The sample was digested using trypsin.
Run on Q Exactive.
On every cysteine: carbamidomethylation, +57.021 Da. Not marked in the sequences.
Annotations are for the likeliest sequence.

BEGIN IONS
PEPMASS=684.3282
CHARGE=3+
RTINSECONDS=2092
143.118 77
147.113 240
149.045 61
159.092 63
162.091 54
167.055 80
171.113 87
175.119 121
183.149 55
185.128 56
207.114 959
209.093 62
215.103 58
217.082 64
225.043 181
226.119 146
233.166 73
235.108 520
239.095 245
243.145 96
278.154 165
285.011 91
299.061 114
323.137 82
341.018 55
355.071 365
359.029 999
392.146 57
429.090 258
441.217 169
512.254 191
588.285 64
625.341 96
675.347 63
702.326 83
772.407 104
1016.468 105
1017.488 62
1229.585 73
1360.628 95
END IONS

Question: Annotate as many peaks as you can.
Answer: y1 (147.11); y2 (278.15); y3 (441.22); y4 (512.25); y5 (625.34); y6 (772.41); y8 (1016.47); y10 (1229.59); y11 (1360.63); b2 (235.11); b9-H2O (1017.49); a2 (207.11); int(AV-CO) (143.12); int(AV) (171.11); int(LA) (185.13); int(VD) (215.10); int(NK) (243.15); int(DEF) (392.15)

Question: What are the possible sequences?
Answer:
* YAVDNKMNVDEFLAYMK | 99%

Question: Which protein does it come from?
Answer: ATP citrate lyase, alpha subunit (aclA, A0A0K2G940), residues 463 to 479.

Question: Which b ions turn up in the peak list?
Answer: b2.

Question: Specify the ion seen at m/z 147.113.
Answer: The peak at m/z 147.113 comes from y1, that is, the last residue (K), charge 1+.